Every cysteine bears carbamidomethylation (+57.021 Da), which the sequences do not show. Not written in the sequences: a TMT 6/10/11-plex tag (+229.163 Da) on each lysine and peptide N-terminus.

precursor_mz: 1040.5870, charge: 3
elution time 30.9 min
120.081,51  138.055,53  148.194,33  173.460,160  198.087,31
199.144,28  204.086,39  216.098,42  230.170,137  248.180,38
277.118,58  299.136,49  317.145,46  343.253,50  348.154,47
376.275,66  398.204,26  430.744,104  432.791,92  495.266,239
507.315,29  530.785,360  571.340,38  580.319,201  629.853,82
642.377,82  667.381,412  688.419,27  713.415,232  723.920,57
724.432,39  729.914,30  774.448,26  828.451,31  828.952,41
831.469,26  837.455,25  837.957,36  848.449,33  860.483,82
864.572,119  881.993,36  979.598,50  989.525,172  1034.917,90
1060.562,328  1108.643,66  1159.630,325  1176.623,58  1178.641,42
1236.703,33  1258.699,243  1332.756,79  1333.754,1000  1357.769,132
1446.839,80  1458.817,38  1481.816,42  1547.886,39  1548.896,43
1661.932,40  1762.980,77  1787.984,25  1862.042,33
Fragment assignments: y(1) = 376.275 | y(2) = 507.315 | y(3) = 864.572 | y(3) 2+ = 432.791 | y(4) = 979.598 | y(5) = 1108.643 | y(6) = 1236.703 | y(7) = 1333.754 | y(7) 2+ = 667.381 | y(8) = 1446.839 | y(8) 2+ = 723.920 | y(9) = 1547.886 | y(9) 2+ = 774.448 | y(10) = 1661.932 | y(10) 2+ = 831.469 | y(11) = 1762.980 | y(11) 2+ = 881.993 | y(12) = 1862.042 | b(1) = 343.253 | b(3) = 571.340 | b(4) = 642.377 | b(5) = 713.415 | b(6) = 860.483 | b(7) = 989.525 | b(8) = 1060.562 | b(9) = 1159.630 | b(10) = 1258.699 | b(11) = 1357.769 | b(12) = 1458.817 | precursor-NH3 3+ = 1034.917 | internal-TN-H2O = 198.087 | internal-VV = 199.144 | internal-TN = 216.098 | internal-FE = 277.118 | internal-TNT-H2O = 299.136 | internal-TNT = 317.145 | internal-AFE = 348.154 | imm F = 120.081 | tag ion = 230.170 | y(9) 13C = 1548.896
Interpretation: INNAAFEAVVVTNTIPQEDKMK (secure, 99%)
Monoisotopic mass: 3118.7305 Da
Precursor mass error: +2.8 ppm
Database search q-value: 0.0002
From protein: Ribose-phosphate pyrophosphokinase 2 (PRPS2, P11908)
Location: 261-282
Protein's organism: Homo sapiens
Observed mass: 3118.739 Da
Order not shown by the fragments: none

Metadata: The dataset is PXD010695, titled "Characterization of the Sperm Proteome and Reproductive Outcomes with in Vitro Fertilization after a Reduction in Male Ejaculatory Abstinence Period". The sample derives from Homo sapiens. Enzyme used for proteolysis: trypsin. Spectra were acquired by HCD fragmentation; the instrument was Orbitrap Fusion.